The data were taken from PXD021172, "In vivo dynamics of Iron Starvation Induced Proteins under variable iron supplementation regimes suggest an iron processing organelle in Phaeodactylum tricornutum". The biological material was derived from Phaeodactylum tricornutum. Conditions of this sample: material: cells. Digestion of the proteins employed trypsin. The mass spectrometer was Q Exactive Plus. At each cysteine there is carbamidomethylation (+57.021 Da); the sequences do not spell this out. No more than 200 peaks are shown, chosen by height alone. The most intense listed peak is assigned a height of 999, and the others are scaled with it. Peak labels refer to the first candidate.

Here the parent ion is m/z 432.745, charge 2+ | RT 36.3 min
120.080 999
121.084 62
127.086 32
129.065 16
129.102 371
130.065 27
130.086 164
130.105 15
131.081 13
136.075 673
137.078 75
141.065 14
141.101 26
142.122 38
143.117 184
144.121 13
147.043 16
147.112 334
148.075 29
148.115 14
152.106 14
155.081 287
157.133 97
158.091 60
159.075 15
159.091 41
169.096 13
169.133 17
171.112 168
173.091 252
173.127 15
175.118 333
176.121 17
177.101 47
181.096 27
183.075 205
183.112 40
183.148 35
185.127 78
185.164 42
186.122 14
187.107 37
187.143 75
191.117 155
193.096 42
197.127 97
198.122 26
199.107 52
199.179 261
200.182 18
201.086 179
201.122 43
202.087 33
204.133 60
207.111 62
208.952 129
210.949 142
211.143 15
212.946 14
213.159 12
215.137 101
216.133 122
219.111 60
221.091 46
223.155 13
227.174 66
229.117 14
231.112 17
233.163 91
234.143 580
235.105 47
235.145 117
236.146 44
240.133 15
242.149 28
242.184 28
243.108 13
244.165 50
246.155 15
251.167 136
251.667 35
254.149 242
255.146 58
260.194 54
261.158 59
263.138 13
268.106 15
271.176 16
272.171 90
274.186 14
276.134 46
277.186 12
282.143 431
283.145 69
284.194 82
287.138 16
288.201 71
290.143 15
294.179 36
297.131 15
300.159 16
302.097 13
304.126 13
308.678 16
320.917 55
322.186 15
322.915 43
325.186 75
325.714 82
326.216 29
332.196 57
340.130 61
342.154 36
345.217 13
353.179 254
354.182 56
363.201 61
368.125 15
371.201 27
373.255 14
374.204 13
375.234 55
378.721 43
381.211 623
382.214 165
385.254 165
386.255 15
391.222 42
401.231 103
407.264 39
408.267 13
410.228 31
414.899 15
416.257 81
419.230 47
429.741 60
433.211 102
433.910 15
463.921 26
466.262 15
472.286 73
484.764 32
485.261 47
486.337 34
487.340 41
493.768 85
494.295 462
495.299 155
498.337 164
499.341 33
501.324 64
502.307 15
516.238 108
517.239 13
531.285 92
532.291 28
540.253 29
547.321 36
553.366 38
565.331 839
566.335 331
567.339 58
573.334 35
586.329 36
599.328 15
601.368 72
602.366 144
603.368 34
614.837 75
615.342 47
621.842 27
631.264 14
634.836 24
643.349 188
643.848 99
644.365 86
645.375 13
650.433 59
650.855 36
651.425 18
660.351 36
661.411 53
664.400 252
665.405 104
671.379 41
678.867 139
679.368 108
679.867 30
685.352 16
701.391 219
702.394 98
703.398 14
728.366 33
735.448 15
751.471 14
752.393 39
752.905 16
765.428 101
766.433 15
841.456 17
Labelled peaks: 147.112 (y1 +K); 234.143 (y2 +S); 381.211 (y3 +F); 494.295 (y4 +L); 565.331 (y5 +A); 664.400 (y6 +V); 201.086 (b2 +EA); 129.102 (y1-H2O); 130.086 (y1-NH3); 216.133 (y2-H2O); 363.201 (y3-H2O); 547.321 (y5-H2O); 183.075 (b2-H2O); 282.143 (b3-H2O); 353.179 (b4-H2O); 466.262 (b5-H2O); 173.091 (a2); 143.117 (internal AV-CO); 157.133 (internal AL-CO); 171.112 (internal AV); 185.127 (internal AL); 207.111 (internal FS-CO); 233.163 (internal LF-CO); 235.105 (internal FS); 242.149 (internal AVA); 261.158 (internal LF); 284.194 (internal VAL); 332.196 (internal ALF); 120.080 (immonium F); 121.084 (immonium F+i); 130.105 (y1-H2O+i); 144.121 (internal AV-CO+i); 148.115 (y1+i); 202.087 (b2+i); 235.145 (y2+i); 236.146 (y2+2i); 283.145 (b3-H2O+i); 354.182 (b4-H2O+i); 382.214 (y3+i); 495.299 (y4+i); 566.335 (y5+i); 567.339 (y5+2i); 665.405 (y6+i)
What it could be:
#1 EAVALFSK (99%)
PTMs: none
Molecular formula: C40H65N9O12
Monoisotopic mass: 863.4753 Da
Intensity explained: 49%
Cleavages seen: 6 of 7
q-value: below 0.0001
Protein: EH domain-containing protein (PTTT1_LOCUS121, A0A8J9RY42)
Location: 207-214
Residues the ladder does not order: E1-A2